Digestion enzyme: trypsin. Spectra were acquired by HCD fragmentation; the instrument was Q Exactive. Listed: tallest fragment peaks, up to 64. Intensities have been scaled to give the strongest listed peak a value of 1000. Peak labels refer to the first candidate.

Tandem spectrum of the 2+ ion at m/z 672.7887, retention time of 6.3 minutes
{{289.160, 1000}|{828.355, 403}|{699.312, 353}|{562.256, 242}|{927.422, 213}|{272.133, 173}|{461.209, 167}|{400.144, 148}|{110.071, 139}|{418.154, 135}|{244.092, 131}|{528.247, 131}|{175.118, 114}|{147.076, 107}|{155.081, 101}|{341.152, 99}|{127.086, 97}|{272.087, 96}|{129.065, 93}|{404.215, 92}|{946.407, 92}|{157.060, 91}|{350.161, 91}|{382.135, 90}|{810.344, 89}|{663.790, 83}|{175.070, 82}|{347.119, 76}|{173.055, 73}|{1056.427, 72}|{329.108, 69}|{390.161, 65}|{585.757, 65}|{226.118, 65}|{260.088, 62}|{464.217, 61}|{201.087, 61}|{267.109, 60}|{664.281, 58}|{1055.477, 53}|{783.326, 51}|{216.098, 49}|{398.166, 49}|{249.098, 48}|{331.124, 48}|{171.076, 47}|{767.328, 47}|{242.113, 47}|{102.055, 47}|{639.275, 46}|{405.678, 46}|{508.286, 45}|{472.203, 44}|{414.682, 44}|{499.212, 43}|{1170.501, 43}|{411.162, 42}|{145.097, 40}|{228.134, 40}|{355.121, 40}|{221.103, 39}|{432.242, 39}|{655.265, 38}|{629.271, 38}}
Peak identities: y2 289.160; y7 828.355; y6 699.312; y5 562.256; y8 927.422; y2-NH3 272.133; y4 461.209; b5-H2O 400.144; immonium H 110.071; b5 418.154; int. DGA 244.092; y10²⁺ 528.247; y1 175.118; a2 147.076; y6-H2O²⁺ 341.152; b3-H2O 272.087; int. GA 129.065; b2-H2O 157.060; y6²⁺ 350.161; y7-H2O 810.344; parent-H2O²⁺ 663.790; b2 175.070; b4 347.119; int. DG 173.055; b11 1056.427; b4-H2O 329.108; a5 390.161; y11²⁺ 585.757; int. SDG 260.088; y8²⁺ 464.217; int. EH 267.109; parent-NH3²⁺ 664.281; y10 1055.477; b8 783.326; int. EH-H2O 249.098; int. SDGA 331.124; immonium E 102.055; y7-H2O²⁺ 405.678; y7²⁺ 414.682; b6-H2O 499.212; y11 1170.501; int. HTGD 411.162; int. GAV 228.134; y12²⁺ 629.271
Leading candidate: SSDGAVEHTGDNR, 0.99
Modified residues: none | Calculated mass: 1343.5702 Da | Cleavages seen: 11 of 12 | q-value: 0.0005 | Order not fixed by the main ion series: G10-D11